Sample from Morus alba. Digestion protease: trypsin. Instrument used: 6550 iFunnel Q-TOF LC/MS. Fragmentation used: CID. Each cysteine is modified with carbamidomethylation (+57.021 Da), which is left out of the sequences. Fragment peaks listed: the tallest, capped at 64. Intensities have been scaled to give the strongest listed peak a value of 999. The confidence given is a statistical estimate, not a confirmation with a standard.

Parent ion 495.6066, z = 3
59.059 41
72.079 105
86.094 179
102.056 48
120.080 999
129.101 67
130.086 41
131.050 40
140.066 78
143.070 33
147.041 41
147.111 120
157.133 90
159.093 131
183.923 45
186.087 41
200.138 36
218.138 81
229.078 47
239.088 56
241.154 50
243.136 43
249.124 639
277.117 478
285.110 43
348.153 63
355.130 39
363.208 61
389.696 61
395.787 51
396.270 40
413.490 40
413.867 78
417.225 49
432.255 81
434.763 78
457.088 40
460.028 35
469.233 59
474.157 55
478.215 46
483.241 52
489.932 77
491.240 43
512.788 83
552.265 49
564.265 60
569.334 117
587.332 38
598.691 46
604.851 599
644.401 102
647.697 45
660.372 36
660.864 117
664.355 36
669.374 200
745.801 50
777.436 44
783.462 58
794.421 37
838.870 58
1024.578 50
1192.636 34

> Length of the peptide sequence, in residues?
12 residues long.

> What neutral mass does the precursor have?
1483.798 Da. Working: subtract the proton mass 1.00728 from the m/z, then multiply by 3.

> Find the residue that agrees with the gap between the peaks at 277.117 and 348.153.
Gap of 71.036 observed, consistent with residue mass 71.037 for alanine (A).

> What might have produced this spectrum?
FEALGWHVIWVK
ID confidence: 0.99

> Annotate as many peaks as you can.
[(120.080, "immonium F"), (249.124, "a2"), (604.851, "y10++"), (277.117, "b2"), (669.374, "y11++"), (86.094, "immonium L/I"), (159.093, "immonium W"), (147.111, "y1"), (660.864, "y11-NH3++"), (569.334, "y9++"), (72.079, "immonium V"), (644.401, "y5"), (512.788, "y8++"), (432.255, "y3"), (489.932, "p-NH3+++"), (129.101, "y1-H2O"), (348.153, "b3"), (1024.578, "y8"), (102.056, "immonium E"), (130.086, "y1-NH3"), (660.372, "y11-H2O++")]

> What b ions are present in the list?
b2 and b3.